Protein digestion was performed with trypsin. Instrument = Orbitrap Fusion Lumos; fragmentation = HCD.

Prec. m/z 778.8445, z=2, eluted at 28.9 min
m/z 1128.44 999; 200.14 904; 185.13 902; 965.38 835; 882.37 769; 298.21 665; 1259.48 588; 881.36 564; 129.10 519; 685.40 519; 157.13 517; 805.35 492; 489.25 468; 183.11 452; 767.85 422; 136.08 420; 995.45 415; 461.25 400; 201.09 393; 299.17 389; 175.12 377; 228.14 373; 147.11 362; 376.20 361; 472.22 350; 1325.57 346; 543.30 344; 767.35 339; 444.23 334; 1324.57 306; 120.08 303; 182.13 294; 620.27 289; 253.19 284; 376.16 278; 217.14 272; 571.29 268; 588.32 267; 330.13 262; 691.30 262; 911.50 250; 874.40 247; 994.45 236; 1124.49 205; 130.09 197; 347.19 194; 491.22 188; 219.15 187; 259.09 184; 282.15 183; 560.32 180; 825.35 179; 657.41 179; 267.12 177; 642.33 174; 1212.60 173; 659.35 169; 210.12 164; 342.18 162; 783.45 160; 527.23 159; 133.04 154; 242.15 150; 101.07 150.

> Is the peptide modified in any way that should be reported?
Yes, list carbamidomethylation on C6.

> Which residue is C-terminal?
It is arginine (R).

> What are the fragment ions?
133.04 Imm-C(cam), 136.08 Imm-Y, 157.13 a2, 175.12 y1, 185.13 b2, 298.21 b3, 376.20 y3, 491.22 y4, 620.27 y5, 691.30 y6, 805.35 y7, 965.38 y8, 1128.44 y9, 1259.48 y10

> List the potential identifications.
IAIMYC[Carbamidomethyl]NAEDNSR 0.99

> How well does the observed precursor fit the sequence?
The calculated m/z is 778.8452, so the error is -0.9 ppm.